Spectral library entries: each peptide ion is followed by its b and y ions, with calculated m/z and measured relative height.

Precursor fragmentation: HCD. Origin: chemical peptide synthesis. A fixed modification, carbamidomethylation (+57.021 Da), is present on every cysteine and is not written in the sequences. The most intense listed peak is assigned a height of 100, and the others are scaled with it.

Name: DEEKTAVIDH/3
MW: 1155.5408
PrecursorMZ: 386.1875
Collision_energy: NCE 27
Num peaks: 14
156.077 87 y(1)
192.598 6 y(3)²⁺
242.132 12 y(4)²⁺
245.077 23 b(2)
271.104 86 y(2)
374.119 5 b(3)
384.188 100 y(3)
392.222 7 y(7)²⁺
456.743 6 y(8)²⁺
483.256 38 y(4)
554.293 19 y(5)
603.262 13 b(5)
655.341 24 y(6)
674.299 23 b(6)

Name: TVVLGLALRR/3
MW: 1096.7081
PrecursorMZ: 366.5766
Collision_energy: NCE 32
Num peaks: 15
175.119 27 y(1)
201.123 21 b(2)
258.174 2 y(4)²⁺
300.192 1 b(3)
314.716 4 y(5)²⁺
331.220 2 y(2)
343.227 24 y(6)²⁺
399.769 59 y(7)²⁺
444.304 3 y(3)
449.303 100 y(8)²⁺
498.837 8 y(9)²⁺
515.341 7 y(4)
628.425 2 y(5)
685.447 17 y(6)
798.531 4 y(7)

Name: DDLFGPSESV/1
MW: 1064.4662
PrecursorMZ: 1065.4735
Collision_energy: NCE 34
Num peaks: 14
118.086 8 y(1)
205.118 17 y(2)
231.061 16 b(2)
334.161 12 y(3)
344.145 57 b(3)
421.193 9 y(4)
491.214 6 b(4)
518.246 100 y(5)
548.235 11 b(5)
575.267 53 y(6)
645.288 2 b(6)
722.336 9 y(7)
732.320 2 b(7)
861.362 1 b(8)

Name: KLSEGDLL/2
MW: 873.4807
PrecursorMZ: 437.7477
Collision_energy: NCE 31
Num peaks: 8
132.102 85 y(1)
242.186 7 b(2)
245.186 8 y(2)
329.218 6 b(3)
458.261 6 b(4)
515.282 6 b(5)
630.309 100 b(6)
743.393 25 b(7)

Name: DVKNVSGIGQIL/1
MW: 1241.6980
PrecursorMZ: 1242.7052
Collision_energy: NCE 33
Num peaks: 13
132.102 4 y(1)
215.103 11 b(2)
245.186 6 y(2)
343.198 30 b(3)
457.241 82 b(4)
556.309 100 b(5)
643.341 26 b(6)
687.404 16 y(7)
700.362 17 b(7)
786.472 41 y(8)
813.446 41 b(8)
998.527 12 b(10)
1111.611 8 b(11)

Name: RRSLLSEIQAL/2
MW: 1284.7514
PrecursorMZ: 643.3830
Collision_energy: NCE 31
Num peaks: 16
132.102 11 y(1)
203.139 9 y(2)
313.708 2 b(5)²⁺
331.198 5 y(3)
357.224 3 b(6)²⁺
400.242 2 b(3)
421.746 53 b(7)²⁺
444.282 2 y(4)
478.288 23 b(8)²⁺
542.317 100 b(9)²⁺
577.836 41 b(10)²⁺
713.442 1 b(6)
842.484 8 b(7)
955.568 8 b(8)
1083.627 3 b(9)
1129.658 2 y(10)

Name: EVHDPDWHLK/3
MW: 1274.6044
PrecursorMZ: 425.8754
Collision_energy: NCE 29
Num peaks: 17
147.113 29 y(1)
199.132 11 y(3)²⁺
229.118 4 b(2)
260.197 27 y(2)
292.171 54 y(4)²⁺
366.177 14 b(3)
397.256 49 y(3)
398.211 100 y(6)²⁺
455.725 8 y(7)²⁺
481.204 30 b(4)
524.254 32 y(8)²⁺
573.788 2 y(9)²⁺
583.335 40 y(4)
693.284 11 b(6)
698.362 32 y(5)
795.415 25 y(6)
910.442 6 y(7)

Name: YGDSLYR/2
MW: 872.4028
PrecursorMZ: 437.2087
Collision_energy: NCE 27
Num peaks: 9
175.119 7 y(1)
221.092 24 b(2)
336.119 10 b(3)
338.182 14 y(2)
423.151 2 b(4)
451.266 11 y(3)
538.298 32 y(4)
653.325 48 y(5)
710.347 100 y(6)

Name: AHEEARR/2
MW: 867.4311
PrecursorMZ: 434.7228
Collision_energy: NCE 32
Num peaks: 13
175.119 78 y(1)
209.103 100 b(2)
266.154 6 y(4)²⁺
330.675 6 y(5)²⁺
331.220 1 y(2)
338.146 24 b(3)
399.204 54 y(6)²⁺
402.257 11 y(3)
467.188 9 b(4)
531.300 16 y(4)
538.226 4 b(5)
660.342 33 y(5)
694.327 17 b(6)

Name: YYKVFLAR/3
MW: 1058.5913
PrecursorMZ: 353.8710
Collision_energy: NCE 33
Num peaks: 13
175.119 36 y(1)
228.118 3 b(3)²⁺
246.156 39 y(2)
327.134 2 b(2)
359.240 42 y(3)
367.240 6 y(6)²⁺
448.771 1 y(7)²⁺
455.229 1 b(3)
506.309 66 y(4)
554.297 5 b(4)
605.377 100 y(5)
701.366 1 b(5)
733.472 12 y(6)